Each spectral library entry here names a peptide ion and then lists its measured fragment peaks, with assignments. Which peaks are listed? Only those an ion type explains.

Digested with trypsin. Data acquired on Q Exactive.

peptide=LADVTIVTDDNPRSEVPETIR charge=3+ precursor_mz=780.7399
[
(175.12) 73 y1
(185.13) 144 b2
(187.11) 72 internal-DV-CO
(187.14) 31 internal-TI-CO
(215.10) 17 internal-DV
(215.14) 19 internal-TI
(298.14) 27 internal-DVT-H2O
(300.16) 430 b3
(316.15) 23 internal-DVT
(371.23) 122 a4
(389.25) 24 y3
(399.23) 65 b4
(482.26) 89 b5-H2O
(500.27) 47 b5
(592.34) 29 y10^2
(595.35) 31 b6-H2O
(615.35) 62 y5
(640.84) 19 y11-NH3^2
(649.35) 280 y11^2
(706.86) 183 y12^2
(714.42) 26 y6
(764.38) 102 y13^2
(814.90) 403 y14^2
(864.44) 944 y15^2
(920.98) 460 y16^2
(962.50) 19 y17-H2O^2
(971.50) 1000 y17^2
(1021.03) 151 y18^2
(1070.05) 26 y19-NH3^2
(1078.55) 318 y19^2
(1114.07) 64 y20^2
(1114.57) 147 y20^2 13C
]
Est. probability: 99%